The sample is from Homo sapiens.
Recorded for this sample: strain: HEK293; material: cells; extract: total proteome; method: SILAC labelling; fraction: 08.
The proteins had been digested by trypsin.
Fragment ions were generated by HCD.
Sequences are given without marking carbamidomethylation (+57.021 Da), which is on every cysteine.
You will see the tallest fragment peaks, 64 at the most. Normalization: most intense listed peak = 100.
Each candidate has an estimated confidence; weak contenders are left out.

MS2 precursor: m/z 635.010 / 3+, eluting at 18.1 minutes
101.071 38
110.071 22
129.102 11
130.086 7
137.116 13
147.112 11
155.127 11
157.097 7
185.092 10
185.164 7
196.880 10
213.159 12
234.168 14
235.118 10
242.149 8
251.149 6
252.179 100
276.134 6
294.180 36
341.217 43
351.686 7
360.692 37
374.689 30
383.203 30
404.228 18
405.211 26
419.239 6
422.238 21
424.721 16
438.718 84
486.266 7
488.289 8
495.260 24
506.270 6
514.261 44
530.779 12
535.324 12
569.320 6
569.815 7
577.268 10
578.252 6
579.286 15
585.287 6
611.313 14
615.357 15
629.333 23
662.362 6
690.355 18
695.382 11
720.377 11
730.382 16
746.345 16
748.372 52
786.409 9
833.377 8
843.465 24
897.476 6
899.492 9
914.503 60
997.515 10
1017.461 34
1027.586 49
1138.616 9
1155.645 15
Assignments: 147.112 = y1 +K, 615.357 = y5, 730.382 = y6 +D, 843.465 = y7 +I, 422.238 = y7^2+, 914.503 = y8 +A, 1027.586 = y9 +L, 1155.645 = y10 +Q, 695.382 = y12^2+ +PH, 514.261 = b4, 611.313 = b5 +P, 748.372 = b6 +H, 374.689 = b6^2+, 438.718 = b7^2+ +Q, 495.260 = b8^2+ +L, 530.779 = b9^2+ +A, 129.102 = y1-18, 130.086 = y1-17, 897.476 = y8-17, 1138.616 = y10-17, 569.320 = y10-18^2+, 569.815 = y10-17^2+, 486.266 = a4, 720.377 = a6, 629.333 = prec-17^3+, 157.097 = internal PS-28, 185.092 = internal PS, 235.118 = internal PH, 242.149 = internal QL, 101.071 = Imm-Q, 110.071 = Imm-H
Candidates:
1) ERVEPHQLAIDRPSQK - very high, 99%
Modified residues: none
Calculated monoisotopic mass: 1902.0072 Da
Intensity explained: 54%
Backbone bonds with an ion: 9 of 15
Protein: Alpha-tubulin N-acetyltransferase 1 (ATAT1, Q5SQI0)
Taxon: Homo sapiens
Neutral mass: 1902.008 Da
Residues the ladder does not order: E1-E4, R12-Q15